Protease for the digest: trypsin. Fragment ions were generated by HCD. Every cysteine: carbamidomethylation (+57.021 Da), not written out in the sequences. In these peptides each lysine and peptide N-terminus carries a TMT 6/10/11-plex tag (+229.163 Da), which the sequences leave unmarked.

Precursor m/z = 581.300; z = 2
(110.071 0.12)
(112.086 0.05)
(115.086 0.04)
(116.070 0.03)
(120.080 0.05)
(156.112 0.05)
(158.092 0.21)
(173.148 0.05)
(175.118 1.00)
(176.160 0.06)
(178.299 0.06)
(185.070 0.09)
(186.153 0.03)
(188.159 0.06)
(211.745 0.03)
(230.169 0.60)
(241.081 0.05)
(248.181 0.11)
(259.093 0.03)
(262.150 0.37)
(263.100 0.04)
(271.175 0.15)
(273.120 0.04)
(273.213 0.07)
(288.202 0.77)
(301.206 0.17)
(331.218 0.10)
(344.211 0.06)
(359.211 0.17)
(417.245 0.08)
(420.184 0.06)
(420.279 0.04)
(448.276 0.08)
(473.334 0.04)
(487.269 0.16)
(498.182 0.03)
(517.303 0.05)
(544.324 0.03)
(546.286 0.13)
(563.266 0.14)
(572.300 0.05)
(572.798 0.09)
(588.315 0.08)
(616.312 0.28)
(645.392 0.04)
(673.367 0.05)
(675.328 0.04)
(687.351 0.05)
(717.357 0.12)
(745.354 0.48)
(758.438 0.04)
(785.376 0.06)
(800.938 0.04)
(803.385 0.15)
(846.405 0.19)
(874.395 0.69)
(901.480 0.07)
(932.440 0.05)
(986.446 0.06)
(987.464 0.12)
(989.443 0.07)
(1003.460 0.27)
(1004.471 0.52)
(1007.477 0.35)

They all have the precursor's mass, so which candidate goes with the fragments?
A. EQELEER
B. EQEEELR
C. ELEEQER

B.

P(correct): 0.99
Explained peaks: {"175.12": "y1", "288.20": "y2", "417.25": "y3", "546.29": "y4", "675.33": "y5", "803.39": "y6", "359.21": "b1", "487.27": "b2", "616.31": "b3", "745.35": "b4", "874.40": "b5", "158.09": "y1-NH3", "271.18": "y2-NH3", "785.38": "y6-H2O", "331.22": "a1", "588.32": "a3", "717.36": "a4", "846.41": "a5", "241.08": "internal EE-H2O", "259.09": "internal EE", "112.09": "imm. R-NH3", "230.17": "cleaved tag"}